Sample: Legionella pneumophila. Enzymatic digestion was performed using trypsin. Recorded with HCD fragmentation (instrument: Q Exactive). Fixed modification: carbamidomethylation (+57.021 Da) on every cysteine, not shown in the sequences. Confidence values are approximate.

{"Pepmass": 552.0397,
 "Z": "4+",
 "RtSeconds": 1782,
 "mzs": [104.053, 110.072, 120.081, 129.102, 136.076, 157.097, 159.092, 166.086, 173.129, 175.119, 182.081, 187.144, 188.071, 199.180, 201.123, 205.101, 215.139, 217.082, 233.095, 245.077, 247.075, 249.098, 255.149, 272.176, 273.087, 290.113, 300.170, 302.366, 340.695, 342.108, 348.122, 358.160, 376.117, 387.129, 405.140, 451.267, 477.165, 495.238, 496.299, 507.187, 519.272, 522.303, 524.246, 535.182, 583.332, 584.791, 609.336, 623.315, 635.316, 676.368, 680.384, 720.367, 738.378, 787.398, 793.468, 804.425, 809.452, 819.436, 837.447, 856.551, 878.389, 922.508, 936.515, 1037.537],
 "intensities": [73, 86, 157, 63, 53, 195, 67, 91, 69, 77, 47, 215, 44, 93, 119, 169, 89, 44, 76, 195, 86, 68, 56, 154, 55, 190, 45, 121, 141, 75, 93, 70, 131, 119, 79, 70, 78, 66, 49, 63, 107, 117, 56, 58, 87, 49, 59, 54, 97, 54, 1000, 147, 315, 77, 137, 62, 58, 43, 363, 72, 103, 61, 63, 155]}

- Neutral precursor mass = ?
  It is 2204.130 Da, since (m/z − 1.00728) × 4 gives that value.

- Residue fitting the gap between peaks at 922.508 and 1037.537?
  That is a gap of 115.029, so it matches aspartate (D) (residue mass 115.027).

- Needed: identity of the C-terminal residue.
  R, arginine.

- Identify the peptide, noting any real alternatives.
  1. TIVHASEVVTMDELPSHALR	99%

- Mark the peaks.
  175.119	y1
496.299	y4
583.332	y5
680.384	y6
340.695	y6++
793.468	y7
922.508	y8
1037.537	y9
519.272	y9++
584.791	y10++
635.316	y11++
215.139	b2
451.267	b4
522.303	b5
609.336	b6
738.378	b7
837.447	b8
936.515	b9
720.367	b7-H2O
819.436	b8-H2O
187.144	a2
809.452	a8
173.129	internal VT-CO
201.123	internal VT
205.101	internal TM-CO
217.082	internal SE
233.095	internal TM
245.077	internal DE
247.075	internal MD
348.122	internal TMD
358.160	internal DEL
376.117	internal MDE
477.165	internal TMDE
104.053	immonium M
110.072	immonium H

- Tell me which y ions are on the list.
  y1, y4, y5, y6, y7, y8, y9, y10 and y11.

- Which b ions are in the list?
  b2, b4, b5, b6, b7, b8 and b9.

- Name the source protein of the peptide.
  Phosphate acyltransferase (plsX, Q5ZVP8), residues 61 to 80.